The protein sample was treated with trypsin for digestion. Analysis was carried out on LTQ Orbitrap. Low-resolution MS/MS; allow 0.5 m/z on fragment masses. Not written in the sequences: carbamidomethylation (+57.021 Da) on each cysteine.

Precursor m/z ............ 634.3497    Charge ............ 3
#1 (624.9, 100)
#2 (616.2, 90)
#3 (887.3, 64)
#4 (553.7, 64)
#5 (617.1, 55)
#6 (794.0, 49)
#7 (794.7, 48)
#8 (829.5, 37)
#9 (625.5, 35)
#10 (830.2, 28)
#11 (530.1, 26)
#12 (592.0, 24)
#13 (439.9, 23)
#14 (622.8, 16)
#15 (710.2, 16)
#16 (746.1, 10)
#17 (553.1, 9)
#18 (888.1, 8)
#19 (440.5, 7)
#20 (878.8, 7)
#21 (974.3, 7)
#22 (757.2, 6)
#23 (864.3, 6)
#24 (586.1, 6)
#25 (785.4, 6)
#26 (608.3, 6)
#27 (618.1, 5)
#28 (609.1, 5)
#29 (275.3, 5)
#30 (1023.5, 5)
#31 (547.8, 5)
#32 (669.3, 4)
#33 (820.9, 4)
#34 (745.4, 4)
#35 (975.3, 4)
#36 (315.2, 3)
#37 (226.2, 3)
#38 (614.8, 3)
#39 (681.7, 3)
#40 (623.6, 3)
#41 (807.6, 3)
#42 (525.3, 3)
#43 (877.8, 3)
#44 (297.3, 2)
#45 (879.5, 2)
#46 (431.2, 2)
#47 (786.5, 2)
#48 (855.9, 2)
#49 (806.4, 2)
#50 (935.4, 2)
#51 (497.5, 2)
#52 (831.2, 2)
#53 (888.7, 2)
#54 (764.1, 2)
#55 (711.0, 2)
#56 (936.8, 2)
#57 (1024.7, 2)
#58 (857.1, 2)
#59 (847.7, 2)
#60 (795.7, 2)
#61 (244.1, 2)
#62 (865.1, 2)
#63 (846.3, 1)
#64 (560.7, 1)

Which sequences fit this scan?
KDAPAGEKPEPVRTHLR
ID confidence: very high

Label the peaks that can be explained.
b2-H2O = 226.2; b2 = 244.1; b3 = 315.2; y7++ = 439.9; y14+++ = 530.1; y9++ = 553.1; y15+++ = 553.7; y16+++ = 592.0; b7 = 669.3; y12++ = 710.2; y13++ = 745.4; y14++ = 794.0; b15++ = 807.6; y15++ = 829.5; y16++ = 887.3; b10 = 1023.5; b10 isotope = 1024.7